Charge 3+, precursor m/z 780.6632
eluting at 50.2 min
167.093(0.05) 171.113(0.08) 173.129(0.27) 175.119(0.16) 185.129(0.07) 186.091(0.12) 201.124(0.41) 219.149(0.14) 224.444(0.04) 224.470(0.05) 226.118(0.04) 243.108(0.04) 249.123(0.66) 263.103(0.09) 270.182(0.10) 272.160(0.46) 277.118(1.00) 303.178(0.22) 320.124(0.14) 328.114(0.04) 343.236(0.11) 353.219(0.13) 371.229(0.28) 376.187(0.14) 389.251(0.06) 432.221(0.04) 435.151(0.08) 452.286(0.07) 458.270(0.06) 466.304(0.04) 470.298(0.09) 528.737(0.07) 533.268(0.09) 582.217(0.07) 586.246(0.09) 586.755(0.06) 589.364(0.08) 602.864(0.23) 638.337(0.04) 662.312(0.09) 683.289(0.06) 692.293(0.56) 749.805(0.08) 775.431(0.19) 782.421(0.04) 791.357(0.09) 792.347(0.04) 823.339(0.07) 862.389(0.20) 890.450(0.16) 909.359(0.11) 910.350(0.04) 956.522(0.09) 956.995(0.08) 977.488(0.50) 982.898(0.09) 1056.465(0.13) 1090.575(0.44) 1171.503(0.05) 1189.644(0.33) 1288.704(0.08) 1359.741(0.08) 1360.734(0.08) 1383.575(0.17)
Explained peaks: {"y1+": 175.119, "y2+": 303.178, "y3+": 432.221, "y4+": 533.268, "y5+": 662.312, "y6+": 791.357, "y7+": 862.389, "y8+": 1056.465, "y8++": 528.737, "y9+": 1171.503, "y9++": 586.246, "y11+": 1383.575, "y11++": 692.293, "y12++": 749.805, "y13++": 823.339, "y15++": 909.359, "y16++": 982.898, "b2+": 277.118, "b3+": 376.187, "y11-H2O++": 683.289, "a2+": 249.123, "int. DF": 263.103, "int. FGD": 320.124, "int. DPD": 328.114, "int. GDFD": 435.151}
Suggested sequence: FEVFGDFDPDDH[Carbamidomethyl]AEETEQR
Confidence in the match: fairly high
Modified residues: carbamidomethylation on H12
Calculated monoisotopic mass: 2338.9614 Da
Share of listed intensity explained: 46%
Bonds covered: 15 of 18

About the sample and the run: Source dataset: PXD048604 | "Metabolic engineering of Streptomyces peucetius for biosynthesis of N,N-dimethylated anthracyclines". Sample from Streptomyces peucetius subsp. caesius. The proteins were cleaved with trypsin. Setup: Q Exactive HF, HCD.